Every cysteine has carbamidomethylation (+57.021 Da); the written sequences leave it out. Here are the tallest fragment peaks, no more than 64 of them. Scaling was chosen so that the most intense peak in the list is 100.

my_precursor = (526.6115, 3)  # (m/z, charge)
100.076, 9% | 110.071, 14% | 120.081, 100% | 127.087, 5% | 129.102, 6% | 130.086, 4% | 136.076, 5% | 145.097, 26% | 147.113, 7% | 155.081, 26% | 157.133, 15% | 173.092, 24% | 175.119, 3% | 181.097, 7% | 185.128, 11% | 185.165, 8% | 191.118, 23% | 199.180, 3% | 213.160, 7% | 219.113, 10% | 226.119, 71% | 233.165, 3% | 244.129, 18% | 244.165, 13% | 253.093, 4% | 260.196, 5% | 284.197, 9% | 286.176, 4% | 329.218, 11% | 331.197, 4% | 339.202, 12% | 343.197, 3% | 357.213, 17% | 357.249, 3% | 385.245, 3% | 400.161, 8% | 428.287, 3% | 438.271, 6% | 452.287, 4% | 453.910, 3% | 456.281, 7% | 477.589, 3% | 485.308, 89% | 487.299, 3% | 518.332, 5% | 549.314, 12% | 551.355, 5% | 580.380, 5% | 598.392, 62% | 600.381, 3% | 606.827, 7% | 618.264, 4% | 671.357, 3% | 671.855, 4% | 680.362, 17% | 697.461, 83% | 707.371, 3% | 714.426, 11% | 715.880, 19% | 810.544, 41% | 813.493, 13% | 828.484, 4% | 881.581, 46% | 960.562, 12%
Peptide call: FAFDHFVNLRPSK
Conf.: very high
PTMs: none
Calculated monoisotopic mass: 1576.8150 Da
Mass error: -1.5 ppm
Matched intensity: 30%
Bond coverage: 11 of 12
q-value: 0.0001
Protein: 3-isopropylmalate dehydrogenase (leuB, A0A8G2E1F9)
Location: 95-107
Species: Streptomyces albidoflavus
Observed mass: 1576.813 Da
Order not shown by the fragments: P11-S12
What each peak is:
immonium H 110.071
immonium F 120.081
y1-H2O 129.102
y1-NH3 130.086
y1 147.113
a2 191.118
b2 219.113
y3 331.197
FDH internal 400.161
y11^3 453.910
y12^3 477.589
y4 487.299
y9^2 549.314
y5 600.381
y10^2 606.827
b5 618.264
y11-H2O^2 671.357
y11-NH3^2 671.855
y11^2 680.362
y12-NH3^2 707.371
y6 714.426
y12^2 715.880
y7 813.493
y8 960.562
Probable co-eluting peptide: ATALVLPQLK (2+), giving b2 173.092, b3 244.129, y2 260.196, b4 357.213, b5 456.281, y4 485.308, y5 598.392, y6 697.461, y7 810.544, y8 881.581

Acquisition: The enzyme used for digestion was trypsin. Precursors were fragmented using HCD; instrument: Orbitrap Exploris 480.